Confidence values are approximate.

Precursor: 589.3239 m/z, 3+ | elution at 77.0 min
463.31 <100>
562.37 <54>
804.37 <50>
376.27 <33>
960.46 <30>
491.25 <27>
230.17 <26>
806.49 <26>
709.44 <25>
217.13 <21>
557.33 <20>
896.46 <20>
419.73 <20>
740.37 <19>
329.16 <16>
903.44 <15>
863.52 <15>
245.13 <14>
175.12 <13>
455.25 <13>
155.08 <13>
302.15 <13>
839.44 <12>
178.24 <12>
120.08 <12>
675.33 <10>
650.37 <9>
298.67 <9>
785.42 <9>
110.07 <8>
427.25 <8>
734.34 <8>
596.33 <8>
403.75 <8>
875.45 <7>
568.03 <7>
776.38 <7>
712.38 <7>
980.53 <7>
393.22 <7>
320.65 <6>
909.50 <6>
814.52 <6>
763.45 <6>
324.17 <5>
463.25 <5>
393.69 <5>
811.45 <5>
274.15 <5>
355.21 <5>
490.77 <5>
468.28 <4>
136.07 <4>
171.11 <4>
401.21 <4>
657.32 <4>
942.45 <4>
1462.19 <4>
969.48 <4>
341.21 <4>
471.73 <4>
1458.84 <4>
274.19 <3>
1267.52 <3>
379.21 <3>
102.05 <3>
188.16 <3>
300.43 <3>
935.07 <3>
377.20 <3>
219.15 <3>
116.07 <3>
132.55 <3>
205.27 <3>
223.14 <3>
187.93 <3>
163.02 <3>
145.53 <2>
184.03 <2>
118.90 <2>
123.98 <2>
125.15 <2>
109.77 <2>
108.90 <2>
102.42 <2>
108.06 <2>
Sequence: [TMT6plex]-M[Oxidation]NPSEVGPFVSK[TMT6plex] - very strong, 99%
Calculated mass: 1764.9486 Da
Error: +0.7 ppm
Species: Felis catus
Observed mass: 1764.950 Da
Residues the ladder does not order: P3-S4
Interpreted peaks:
376.27  y1
463.31  y2
562.37  y3
709.44  y4
806.49  y5
403.75  y5++
863.52  y6
377.20  b1
491.25  b2
675.33  b4
804.37  b5
903.44  b6
960.46  b7
427.25  b2-CH4SO
657.32  b4-H2O
740.37  b5-CH4SO
839.44  b6-CH4SO
896.46  b7-CH4SO
942.45  b7-H2O
463.25  a2
776.38  a5
875.45  a6
155.08  internal GP
217.13  internal PF-CO
245.13  internal PF
302.15  internal GPF
401.21  internal VGPF
102.05  immonium E
120.08  immonium F
230.17  intact tag

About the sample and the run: Sample organism: Felis catus. Experimental condition: material: kidney cortex. The peptides come from proteins digested with trypsin. The data come from Orbitrap Fusion Lumos.